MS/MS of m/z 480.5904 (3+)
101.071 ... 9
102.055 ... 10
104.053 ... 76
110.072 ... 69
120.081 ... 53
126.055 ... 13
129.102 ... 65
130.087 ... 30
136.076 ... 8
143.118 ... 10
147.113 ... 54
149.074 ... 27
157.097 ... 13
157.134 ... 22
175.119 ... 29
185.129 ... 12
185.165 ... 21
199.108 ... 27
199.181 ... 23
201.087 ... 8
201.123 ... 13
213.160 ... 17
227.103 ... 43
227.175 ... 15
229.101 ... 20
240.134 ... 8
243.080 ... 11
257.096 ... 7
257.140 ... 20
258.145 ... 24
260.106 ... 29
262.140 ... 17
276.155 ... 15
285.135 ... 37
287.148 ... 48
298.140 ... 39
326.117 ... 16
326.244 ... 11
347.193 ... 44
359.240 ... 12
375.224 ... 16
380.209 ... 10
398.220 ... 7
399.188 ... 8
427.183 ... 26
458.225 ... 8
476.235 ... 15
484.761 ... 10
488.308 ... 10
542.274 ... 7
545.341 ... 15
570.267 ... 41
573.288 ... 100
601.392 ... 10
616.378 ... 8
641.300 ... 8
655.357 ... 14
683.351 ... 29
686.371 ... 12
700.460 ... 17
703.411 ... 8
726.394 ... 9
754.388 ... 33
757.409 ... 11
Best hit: HFIDGLALPEAEK 99%
Modified residues: none
Chemical formula: C66H102N16O20
Monoisotopic mass: 1438.7456 Da
Error: +2.6 ppm
Intensity explained: 65%
Taxon: Vibrio anguillarum
Order not shown by the fragments: H1-F2, D4-G5
Peak identities:
101.071 ... 9 unassigned
102.055 ... 10 imm. E
104.053 ... 76 unassigned
110.072 ... 69 imm. H
120.081 ... 53 imm. F
126.055 ... 13 unassigned
129.102 ... 65 y1-H2O
130.087 ... 30 y1-NH3
136.076 ... 8 unassigned
143.118 ... 10 unassigned
147.113 ... 54 y1
149.074 ... 27 unassigned
157.097 ... 13 unassigned
157.134 ... 22 internal LA-CO
175.119 ... 29 unassigned
185.129 ... 12 internal LA
185.165 ... 21 unassigned
199.108 ... 27 internal PE-CO
199.181 ... 23 unassigned
201.087 ... 8 internal EA
201.123 ... 13 unassigned
213.160 ... 17 unassigned
227.103 ... 43 internal PE
227.175 ... 15 unassigned
229.101 ... 20 unassigned
240.134 ... 8 unassigned
243.080 ... 11 unassigned
257.096 ... 7 unassigned
257.140 ... 20 a2
258.145 ... 24 y2-H2O
260.106 ... 29 unassigned
262.140 ... 17 unassigned
276.155 ... 15 y2
285.135 ... 37 b2
287.148 ... 48 y5(2+)
298.140 ... 39 internal PEA
326.117 ... 16 unassigned
326.244 ... 11 unassigned
347.193 ... 44 y3
359.240 ... 12 unassigned
375.224 ... 16 unassigned
380.209 ... 10 b3-H2O
398.220 ... 7 b3
399.188 ... 8 unassigned
427.183 ... 26 internal PEAE
458.225 ... 8 y4-H2O
476.235 ... 15 y4
484.761 ... 10 unassigned
488.308 ... 10 unassigned
542.274 ... 7 a5
545.341 ... 15 unassigned
570.267 ... 41 b5
573.288 ... 100 y5
601.392 ... 10 unassigned
616.378 ... 8 unassigned
641.300 ... 8 unassigned
655.357 ... 14 a6
683.351 ... 29 b6
686.371 ... 12 y6
700.460 ... 17 unassigned
703.411 ... 8 unassigned
726.394 ... 9 a7
754.388 ... 33 b7
757.409 ... 11 y7

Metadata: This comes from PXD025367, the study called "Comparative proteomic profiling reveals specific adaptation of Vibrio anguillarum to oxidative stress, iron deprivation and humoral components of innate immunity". The sample was taken from Vibrio anguillarum. Proteolytic enzyme: trypsin. Note that the data were acquired on Q Exactive with HCD fragmentation.